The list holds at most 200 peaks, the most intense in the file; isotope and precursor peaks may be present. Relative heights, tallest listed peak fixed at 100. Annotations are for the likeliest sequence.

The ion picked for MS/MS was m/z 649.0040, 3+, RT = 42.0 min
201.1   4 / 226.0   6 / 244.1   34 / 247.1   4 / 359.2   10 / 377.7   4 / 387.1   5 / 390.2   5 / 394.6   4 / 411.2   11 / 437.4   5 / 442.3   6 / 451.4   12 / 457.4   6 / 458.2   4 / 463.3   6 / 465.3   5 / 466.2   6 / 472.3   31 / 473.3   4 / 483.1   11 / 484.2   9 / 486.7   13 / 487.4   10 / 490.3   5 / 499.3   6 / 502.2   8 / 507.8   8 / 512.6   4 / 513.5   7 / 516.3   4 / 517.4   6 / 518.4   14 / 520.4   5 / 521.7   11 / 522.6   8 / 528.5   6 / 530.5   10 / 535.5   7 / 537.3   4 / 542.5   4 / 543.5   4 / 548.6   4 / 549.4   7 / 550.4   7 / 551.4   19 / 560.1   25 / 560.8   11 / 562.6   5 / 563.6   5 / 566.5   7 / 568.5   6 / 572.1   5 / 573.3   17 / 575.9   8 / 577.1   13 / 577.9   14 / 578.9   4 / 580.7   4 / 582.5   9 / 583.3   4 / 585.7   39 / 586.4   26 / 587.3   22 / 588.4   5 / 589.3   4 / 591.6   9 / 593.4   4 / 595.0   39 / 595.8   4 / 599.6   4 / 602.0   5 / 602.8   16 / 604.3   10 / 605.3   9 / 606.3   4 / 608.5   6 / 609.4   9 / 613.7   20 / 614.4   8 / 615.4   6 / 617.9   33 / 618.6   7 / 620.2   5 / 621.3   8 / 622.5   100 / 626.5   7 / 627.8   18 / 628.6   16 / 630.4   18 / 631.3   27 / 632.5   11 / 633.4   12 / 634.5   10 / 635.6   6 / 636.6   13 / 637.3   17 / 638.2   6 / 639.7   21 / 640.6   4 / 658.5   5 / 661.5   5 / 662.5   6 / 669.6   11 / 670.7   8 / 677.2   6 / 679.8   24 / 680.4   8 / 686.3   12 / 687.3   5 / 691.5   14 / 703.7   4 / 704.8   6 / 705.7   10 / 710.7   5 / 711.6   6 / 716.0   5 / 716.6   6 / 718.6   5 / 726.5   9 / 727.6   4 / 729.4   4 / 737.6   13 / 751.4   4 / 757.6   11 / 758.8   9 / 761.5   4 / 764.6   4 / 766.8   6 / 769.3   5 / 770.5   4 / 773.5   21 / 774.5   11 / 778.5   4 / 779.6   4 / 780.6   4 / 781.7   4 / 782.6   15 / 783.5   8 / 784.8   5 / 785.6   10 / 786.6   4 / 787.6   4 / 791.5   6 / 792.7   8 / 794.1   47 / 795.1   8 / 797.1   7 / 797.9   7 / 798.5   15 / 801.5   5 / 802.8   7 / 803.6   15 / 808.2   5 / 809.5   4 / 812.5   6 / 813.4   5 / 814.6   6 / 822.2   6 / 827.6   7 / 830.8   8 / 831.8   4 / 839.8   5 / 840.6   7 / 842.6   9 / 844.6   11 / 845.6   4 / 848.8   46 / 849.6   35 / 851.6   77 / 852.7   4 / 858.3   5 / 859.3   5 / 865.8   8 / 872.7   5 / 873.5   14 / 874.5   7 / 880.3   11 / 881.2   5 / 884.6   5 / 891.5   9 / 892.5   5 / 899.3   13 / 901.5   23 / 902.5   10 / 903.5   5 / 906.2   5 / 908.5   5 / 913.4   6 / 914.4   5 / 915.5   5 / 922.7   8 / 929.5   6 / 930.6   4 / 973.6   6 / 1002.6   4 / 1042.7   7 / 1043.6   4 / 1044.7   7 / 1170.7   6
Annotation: 244.1 y(2) | 359.2 y(3) | 451.4 b(7)++ | 472.3 y(4) | 473.3 y(4) 13C | 486.7 b(8)++ | 551.4 b(9)++ | 595.0 b(10)++ or y(16)+++ | 627.8 y(12)++ | 679.8 b(12)++ | 691.5 b(5) | 737.6 b(13)++ | 757.6 y(7) | 794.1 b(14)++ | 844.6 y(8) | 845.6 y(8) 13C | 851.6 b(15)++ | 901.5 b(7) | 902.5 b(7) 13C | 973.6 y(9)
Best candidate: YERIEPIAESLGDLDPK
Assignment confidence: 99%
Close rivals: -
Monoisotopic mass: 1943.9840 Da | Mass error: +3.2 ppm | Intensity explained: 21% | Backbone bonds with an ion: 9 of 16 | Protein: Iron uptake system component EfeM (efeM, P39596) | Organism: Bacillus subtilis | Measured neutral mass: 1943.990 Da | Cleavage: one end was not made by the enzyme | Order taken from the database: Y1-E5, P6-I7, L11-G12, P16-K17

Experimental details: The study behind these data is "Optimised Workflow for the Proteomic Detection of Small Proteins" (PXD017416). The biological source of the sample is Bacillus subtilis subsp. subtilis str. 168. Recorded for this sample: strain: 168 trp+; material: cells (intracellular proteins); extract: Lys-C digest; method: LTQ Orbitrap Elite, CID. Fragmentation method: CID. Fragment masses are of low resolution, good to about 0.5 m/z.